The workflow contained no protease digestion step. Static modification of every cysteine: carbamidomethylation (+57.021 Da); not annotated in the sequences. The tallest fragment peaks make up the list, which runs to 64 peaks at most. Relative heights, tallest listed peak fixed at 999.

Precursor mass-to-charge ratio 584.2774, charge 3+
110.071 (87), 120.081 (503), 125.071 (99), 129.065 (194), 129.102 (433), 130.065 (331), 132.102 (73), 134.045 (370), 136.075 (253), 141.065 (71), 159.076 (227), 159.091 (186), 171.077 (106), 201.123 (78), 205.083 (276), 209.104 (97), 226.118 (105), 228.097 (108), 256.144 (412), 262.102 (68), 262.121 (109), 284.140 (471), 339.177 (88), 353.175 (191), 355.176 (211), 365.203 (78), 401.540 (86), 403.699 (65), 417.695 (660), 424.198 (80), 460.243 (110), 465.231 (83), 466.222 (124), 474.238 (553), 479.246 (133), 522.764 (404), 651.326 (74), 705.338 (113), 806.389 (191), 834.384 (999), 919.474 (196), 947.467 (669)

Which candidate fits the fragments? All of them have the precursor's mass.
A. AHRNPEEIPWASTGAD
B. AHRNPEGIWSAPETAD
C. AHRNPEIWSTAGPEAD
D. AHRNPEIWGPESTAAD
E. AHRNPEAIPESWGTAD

(A)
Totals of matched b and y ions: 14 for A, 7 for B, 7 for C, 7 for D and 7 for E.

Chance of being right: 99%
Peak annotations: 110.07: immonium H; 129.07: int(GA); 134.05: y1; 141.07: int(AS-H2O); 159.08: int(AS); 159.09: immonium W; 205.08: y2; 209.10: b2; 256.14: int(PW-CO); 262.10: y3; 284.14: int(PW); 353.18: b6 2+; 355.18: int(PWA); 365.20: b3; 417.70: b7 2+; 465.23: b8-H2O 2+; 474.24: b8 2+; 479.25: b4; 522.76: b9 2+; 651.33: b11 2+; 705.34: b6; 806.39: a7; 834.38: b7; 919.47: a8; 947.47: b8